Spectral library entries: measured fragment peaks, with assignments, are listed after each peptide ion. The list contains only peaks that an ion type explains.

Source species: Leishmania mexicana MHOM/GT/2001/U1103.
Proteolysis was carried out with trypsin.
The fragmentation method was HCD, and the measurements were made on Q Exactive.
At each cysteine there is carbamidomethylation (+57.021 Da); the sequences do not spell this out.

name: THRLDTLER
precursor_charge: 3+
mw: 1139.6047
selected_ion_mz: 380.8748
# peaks
> 518.293 (100) (y4+)
> 304.161 (76) (y2+)
> 417.246 (58) (y3+)
> 520.286 (57) (y8++)
> 451.756 (51) (y7++)
> 522.278 (42) (int HRLD)
> 746.405 (40) (y6+)
> 347.193 (35) (y8+++)
> 385.219 (33) (int RLD)
> 633.319 (31) (y5+)
> 623.327 (31) (b5+)
> 287.135 (25) (y2-NH3+)
> 294.168 (25) (int HR)
> 239.113 (21) (b2+)
> 312.166 (20) (b5++)
> 215.139 (16) (int TL)
> 286.150 (15) (y2-H2O+)
> 187.144 (15) (int TL-CO)
> 605.318 (13) (b5-H2O+)
> 443.243 (12) (y7-NH3++)
> 221.103 (12) (b2-H2O+)
> 511.772 (12) (y8-NH3++)
> 837.456 (11) (b7+)
> 500.281 (11) (y4-H2O+)
> 303.160 (11) (b5-H2O++)
> 395.214 (10) (b3+)
> 728.395 (10) (y6-H2O+)
> 606.302 (10) (b5-NH3+)
> 706.365 (9) (b6-H2O+)
Est. probability: 99%